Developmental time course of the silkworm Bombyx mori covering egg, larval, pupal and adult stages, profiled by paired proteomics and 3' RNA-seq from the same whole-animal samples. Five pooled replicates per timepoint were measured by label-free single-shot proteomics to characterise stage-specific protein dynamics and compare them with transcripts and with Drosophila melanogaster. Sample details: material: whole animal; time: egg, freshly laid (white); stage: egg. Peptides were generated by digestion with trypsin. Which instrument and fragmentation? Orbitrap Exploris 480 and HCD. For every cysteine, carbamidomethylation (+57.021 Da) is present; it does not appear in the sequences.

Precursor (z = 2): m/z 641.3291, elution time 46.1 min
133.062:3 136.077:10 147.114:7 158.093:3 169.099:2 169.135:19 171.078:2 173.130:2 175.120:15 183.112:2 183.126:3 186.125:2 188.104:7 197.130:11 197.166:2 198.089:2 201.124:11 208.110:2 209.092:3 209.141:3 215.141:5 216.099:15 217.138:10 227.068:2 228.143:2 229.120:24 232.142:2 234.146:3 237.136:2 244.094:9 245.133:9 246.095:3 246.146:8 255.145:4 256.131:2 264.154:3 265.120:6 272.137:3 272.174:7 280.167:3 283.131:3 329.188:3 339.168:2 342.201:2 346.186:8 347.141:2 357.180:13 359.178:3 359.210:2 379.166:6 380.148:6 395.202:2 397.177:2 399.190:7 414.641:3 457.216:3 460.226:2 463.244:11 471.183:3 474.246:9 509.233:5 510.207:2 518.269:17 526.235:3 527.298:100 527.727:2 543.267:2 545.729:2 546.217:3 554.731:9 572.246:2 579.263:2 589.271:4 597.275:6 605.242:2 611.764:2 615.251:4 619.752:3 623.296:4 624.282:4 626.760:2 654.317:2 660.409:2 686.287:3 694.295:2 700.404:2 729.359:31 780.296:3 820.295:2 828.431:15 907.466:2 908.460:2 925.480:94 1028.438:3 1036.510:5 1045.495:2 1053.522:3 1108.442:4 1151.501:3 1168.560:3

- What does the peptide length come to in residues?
  12 amino acid residues.

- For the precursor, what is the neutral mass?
  1280.644 Da; that is (m/z − 1.00728) times 2.

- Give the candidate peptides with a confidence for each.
  #1 LDQPVSDPASPR	0.99

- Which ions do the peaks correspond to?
  527.298  y5
925.480  y9
729.359  y7
229.120  b2
169.135  int PV-CO
518.269  y10-H2O++
828.431  y8
175.120  y1
216.099  int DQ-CO
357.180  b3
463.244  y9++
201.124  a2
197.130  int PV
244.094  int DQ
272.174  y2
399.190  int PVSD
1036.510  y10-NH3
255.145  y2-NH3
329.188  a3
1168.560  y11
158.093  y1-NH3
169.099  int PA
256.131  int PAS
908.460  y9-NH3
359.210  y3
339.168  b3-H2O
907.466  y9-H2O

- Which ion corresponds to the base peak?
  That's y5 at m/z 527.298, in other words the last 5 residues (PASPR), charge 1+.

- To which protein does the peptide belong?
  Coiled-coil domain-containing protein 6 (A0A8R2R6V8), residues 216 to 227.